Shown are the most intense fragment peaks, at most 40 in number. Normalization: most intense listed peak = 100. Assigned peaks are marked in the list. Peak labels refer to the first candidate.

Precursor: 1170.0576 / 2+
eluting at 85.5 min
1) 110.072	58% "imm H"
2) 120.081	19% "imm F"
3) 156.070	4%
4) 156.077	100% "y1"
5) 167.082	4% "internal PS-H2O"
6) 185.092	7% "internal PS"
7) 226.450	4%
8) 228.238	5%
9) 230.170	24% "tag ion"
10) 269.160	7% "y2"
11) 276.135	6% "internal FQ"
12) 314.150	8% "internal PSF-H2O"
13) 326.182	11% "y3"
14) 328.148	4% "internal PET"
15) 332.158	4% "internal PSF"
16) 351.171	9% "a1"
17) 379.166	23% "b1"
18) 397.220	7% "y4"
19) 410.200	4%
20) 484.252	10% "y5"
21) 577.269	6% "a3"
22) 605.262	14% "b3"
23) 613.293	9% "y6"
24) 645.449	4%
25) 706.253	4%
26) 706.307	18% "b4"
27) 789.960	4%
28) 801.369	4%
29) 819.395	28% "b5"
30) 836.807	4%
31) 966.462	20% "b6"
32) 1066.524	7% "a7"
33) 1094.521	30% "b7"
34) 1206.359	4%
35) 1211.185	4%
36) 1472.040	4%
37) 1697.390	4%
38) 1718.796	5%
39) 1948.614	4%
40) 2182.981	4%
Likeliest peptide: [TMT6plex]-C[Methylthio]PETLFQPSFIGMESAGIH (confidence 99%)
Modifications: a TMT 6/10/11-plex tag on the N-terminus and methylthio (MMTS) blocking on C1 | Formula: C101[13C]4H160N23[15N]O30S3 | Calculated monoisotopic mass: 2338.0999 Da | Intensity explained: 87% | Backbone bonds with an ion: 12 of 18 | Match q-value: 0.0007 | Neutral mass: 2338.101 Da | Termini: one end was not made by the enzyme | Stretches of unproven order: P2-E3, P8-M13

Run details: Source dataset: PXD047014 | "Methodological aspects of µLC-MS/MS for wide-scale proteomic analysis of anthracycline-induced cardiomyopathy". Derived from Oryctolagus cuniculus. Sample details: strain: New Zealand White; material: left ventricular myocardium; tmt channels: daunorubicin-treated and saline control, 3 animals each. Proteins were proteolysed with trypsin. Recorded with HCD fragmentation (instrument: Q Exactive).